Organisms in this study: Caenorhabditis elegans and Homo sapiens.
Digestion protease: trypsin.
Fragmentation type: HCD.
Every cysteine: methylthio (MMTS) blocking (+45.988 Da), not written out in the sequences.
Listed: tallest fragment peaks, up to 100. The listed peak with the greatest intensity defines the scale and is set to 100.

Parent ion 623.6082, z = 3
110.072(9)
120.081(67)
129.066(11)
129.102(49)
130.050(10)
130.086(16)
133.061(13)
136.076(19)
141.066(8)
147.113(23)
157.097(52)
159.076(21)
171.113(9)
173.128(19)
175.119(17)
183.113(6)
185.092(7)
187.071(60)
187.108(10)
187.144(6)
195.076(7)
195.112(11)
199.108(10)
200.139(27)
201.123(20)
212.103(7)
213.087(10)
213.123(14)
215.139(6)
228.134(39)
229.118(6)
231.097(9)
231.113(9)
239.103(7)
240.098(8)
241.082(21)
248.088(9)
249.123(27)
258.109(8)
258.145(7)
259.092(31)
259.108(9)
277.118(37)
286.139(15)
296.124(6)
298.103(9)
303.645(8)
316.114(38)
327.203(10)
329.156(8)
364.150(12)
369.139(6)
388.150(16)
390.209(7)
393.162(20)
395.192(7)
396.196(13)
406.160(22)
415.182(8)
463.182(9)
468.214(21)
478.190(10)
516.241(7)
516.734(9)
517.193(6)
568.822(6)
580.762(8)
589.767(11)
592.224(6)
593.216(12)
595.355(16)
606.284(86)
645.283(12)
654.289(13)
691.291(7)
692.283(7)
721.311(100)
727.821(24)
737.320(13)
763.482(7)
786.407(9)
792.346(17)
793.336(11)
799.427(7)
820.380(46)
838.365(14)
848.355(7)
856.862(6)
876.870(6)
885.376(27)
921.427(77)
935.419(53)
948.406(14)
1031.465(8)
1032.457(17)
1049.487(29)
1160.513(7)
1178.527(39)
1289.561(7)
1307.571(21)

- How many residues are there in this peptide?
  The peptide has 16 residues.

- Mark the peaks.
  147.113 -> y1 +K, 393.162 -> y3 +PC, 606.284 -> y5 +GR, 303.645 -> y5++, 721.311 -> y6 +D, 820.380 -> y7 +V, 921.427 -> y8 +T, 1049.487 -> y9 +Q, 1178.527 -> y10 +E, 589.767 -> y10++, 1307.571 -> y11 +E, 654.289 -> y11++, 727.821 -> y12++ +F, 792.346 -> y13++ +E, 856.862 -> y14++ +E, 885.376 -> y15++ +G, 157.097 -> b2 +VG, 286.139 -> b3 +E, 415.182 -> b4 +E, 691.291 -> b6 +FE, 130.086 -> y1-NH3, 1031.465 -> y9-H2O, 1032.457 -> y9-NH3, 516.241 -> y9-H2O++, 516.734 -> y9-NH3++, 1160.513 -> y10-H2O, 580.762 -> y10-H2O++, 1289.561 -> y11-H2O, 645.283 -> y11-H2O++, 848.355 -> y14-NH3++, 876.870 -> y15-NH3++, 129.102 -> a2, 258.145 -> a3, 159.076 -> internal-GE-CO, 173.128 -> internal-TV-CO, 183.113 -> internal-TV-H2O, 187.071 -> internal-GE, 201.123 -> internal-TV, 231.097 -> internal-EE-CO, 240.098 -> internal-EQ-H2O, 241.082 -> internal-EE-H2O, 249.123 -> internal-EF-CO, 258.109 -> internal-EQ, 259.092 -> internal-EE, 259.108 -> internal-EF-H2O, 277.118 -> internal-EF, 298.103 -> internal-GEE-H2O, 316.114 -> internal-GEE, 329.156 -> internal-DGR, 388.150 -> internal-EEF-H2O, 406.160 -> internal-EEF, 463.182 -> internal-GEEF, 120.081 -> imm(F)

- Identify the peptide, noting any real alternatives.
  {"VGEEFEEQTVDGRPCK": "99%"}

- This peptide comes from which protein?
  Cellular retinoic acid-binding protein 2 (CRABP2, P29373, Homo sapiens), residues 68 to 83.

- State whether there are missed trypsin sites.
  Count: 0.